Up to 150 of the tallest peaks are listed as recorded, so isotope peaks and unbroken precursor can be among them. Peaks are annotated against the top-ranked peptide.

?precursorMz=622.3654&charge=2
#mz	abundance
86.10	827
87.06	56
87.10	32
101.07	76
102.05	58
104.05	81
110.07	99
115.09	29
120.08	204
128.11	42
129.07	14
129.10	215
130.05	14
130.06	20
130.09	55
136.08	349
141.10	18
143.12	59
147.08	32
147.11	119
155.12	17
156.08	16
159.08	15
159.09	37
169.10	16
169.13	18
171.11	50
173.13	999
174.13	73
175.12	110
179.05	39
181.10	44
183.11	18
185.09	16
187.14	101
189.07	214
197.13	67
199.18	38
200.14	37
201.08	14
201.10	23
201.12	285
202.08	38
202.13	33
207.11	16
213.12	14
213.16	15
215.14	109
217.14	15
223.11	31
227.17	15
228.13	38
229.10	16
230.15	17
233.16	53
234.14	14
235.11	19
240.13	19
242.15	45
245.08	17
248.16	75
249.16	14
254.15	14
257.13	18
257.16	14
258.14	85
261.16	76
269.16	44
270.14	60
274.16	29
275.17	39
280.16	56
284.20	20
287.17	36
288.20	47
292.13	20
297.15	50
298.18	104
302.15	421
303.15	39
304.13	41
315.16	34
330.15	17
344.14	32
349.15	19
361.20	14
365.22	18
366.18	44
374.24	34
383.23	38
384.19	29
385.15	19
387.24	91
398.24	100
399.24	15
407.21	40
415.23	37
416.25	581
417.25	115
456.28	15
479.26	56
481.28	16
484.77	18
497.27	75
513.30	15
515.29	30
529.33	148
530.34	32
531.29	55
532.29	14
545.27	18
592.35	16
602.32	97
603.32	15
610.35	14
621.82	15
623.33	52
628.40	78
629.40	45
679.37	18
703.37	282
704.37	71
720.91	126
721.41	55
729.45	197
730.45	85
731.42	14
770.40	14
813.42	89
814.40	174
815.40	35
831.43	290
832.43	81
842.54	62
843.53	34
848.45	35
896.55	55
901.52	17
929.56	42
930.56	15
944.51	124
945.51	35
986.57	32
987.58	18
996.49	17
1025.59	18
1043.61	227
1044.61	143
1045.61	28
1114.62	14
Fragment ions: 86.10 -> immonium L/I, 87.10 -> immonium L/I isotope, 129.10 -> y1-H2O, 130.09 -> y1-NH3, 141.10 -> int. PA-CO, 143.12 -> int. LG-CO, 147.11 -> y1, 169.10 -> int. PA, 171.11 -> int. LG, 173.13 -> a2, 174.13 -> a2 isotope, 183.11 -> b2-H2O, 187.14 -> int. LT-CO, 197.13 -> int. LT-H2O, 201.12 -> b2, 202.08 -> int. GGS, 202.13 -> b2 isotope, 213.16 -> int. VL, 215.14 -> int. LT, 228.13 -> int. LGG, 230.15 -> a3, 240.13 -> b3-H2O, 248.16 -> y2, 258.14 -> b3, 270.14 -> int. PAT, 287.17 -> a4, 297.15 -> b4-H2O, 315.16 -> b4, 383.23 -> int. LPAT, 384.19 -> b5-H2O, 398.24 -> y4-H2O, 416.25 -> y4, 417.25 -> y4 isotope, 456.28 -> y9-H2O(2+), 497.27 -> b6-H2O, 513.30 -> y11-H2O(2+), 515.29 -> b6, 529.33 -> y5, 530.34 -> y5 isotope, 628.40 -> y6, 729.45 -> y7, 730.45 -> y7 isotope, 842.54 -> y8, 843.53 -> y8 isotope, 929.56 -> y9, 930.56 -> y9 isotope, 1025.59 -> y11-H2O, 1043.61 -> y11, 1044.61 -> y11 isotope, 1045.61 -> y11 2nd isotope
Sequence: SLGGSLTVLPATK, probability 99%
PTMs: none
Error: -1.7 ppm
Matched intensity: 51%
Backbone bonds with an ion: 10 of 12
Taxon: Homo sapiens
Precursor neutral mass: 1242.716 Da

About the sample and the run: Species sampled: Homo sapiens. The sample: strain: K562; treatment: none (nuclear proteome); extract: nuclear extract, FASP digest; method: label-free, UPS2 spike-in. Peptide fragmentation: HCD.